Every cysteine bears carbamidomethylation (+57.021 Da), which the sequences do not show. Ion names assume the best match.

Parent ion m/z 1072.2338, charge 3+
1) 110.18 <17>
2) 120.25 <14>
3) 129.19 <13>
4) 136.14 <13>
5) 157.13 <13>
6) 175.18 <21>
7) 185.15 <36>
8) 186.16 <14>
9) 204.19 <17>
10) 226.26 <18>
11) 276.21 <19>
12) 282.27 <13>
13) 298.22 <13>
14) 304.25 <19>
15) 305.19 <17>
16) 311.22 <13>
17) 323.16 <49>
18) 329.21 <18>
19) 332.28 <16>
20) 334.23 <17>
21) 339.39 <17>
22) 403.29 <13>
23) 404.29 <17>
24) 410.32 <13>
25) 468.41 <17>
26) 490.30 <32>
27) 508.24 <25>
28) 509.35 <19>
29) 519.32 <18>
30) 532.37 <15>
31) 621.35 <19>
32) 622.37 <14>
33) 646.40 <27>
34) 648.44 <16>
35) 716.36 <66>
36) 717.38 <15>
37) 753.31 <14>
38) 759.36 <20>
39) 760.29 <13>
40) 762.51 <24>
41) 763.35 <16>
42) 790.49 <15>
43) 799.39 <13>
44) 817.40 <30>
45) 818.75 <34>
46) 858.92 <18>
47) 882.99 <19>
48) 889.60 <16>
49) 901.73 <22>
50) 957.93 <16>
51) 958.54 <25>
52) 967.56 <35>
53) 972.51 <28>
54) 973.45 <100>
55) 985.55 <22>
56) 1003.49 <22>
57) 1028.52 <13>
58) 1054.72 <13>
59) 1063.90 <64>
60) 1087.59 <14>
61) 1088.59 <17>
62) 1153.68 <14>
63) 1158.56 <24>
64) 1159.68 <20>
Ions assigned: 204.19 = y2; 332.28 = y3; 403.29 = y4; 490.30 = y5; 716.36 = y7; 817.40 = y8; 1003.49 = y9; 882.99 = y17^2; 973.45 = y28^3; 185.15 = b2; 298.22 = b3; 1087.59 = b11; 157.13 = a2; 110.18 = immonium H; 136.14 = immonium Y
Possible identities:
  IALPPQPVSALVYTPAAHSANLWTPESAQGK (prob. 0.99)
Mods: none
Molecular formula: C147H228N38O43
Precursor error: -0.8 ppm
Intensity explained: 30%
Bonds covered: 11 of 30
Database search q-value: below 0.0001
Precursor neutral mass: 3213.680 Da
Residues whose order the peaks leave open: I1-A2, P4-L11, V12-T14, P15-L22, P25-E26, G30-K31

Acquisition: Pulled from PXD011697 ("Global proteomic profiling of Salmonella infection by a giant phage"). Conditions of this sample: organism: Salmonella enterica serovar Typhimurium; material: cells; medium: M9CA medium with glucose. Protein cleavage by trypsin. What were the spectra measured on? Orbitrap Fusion Lumos. Expect fragment mass errors of up to 0.5 m/z.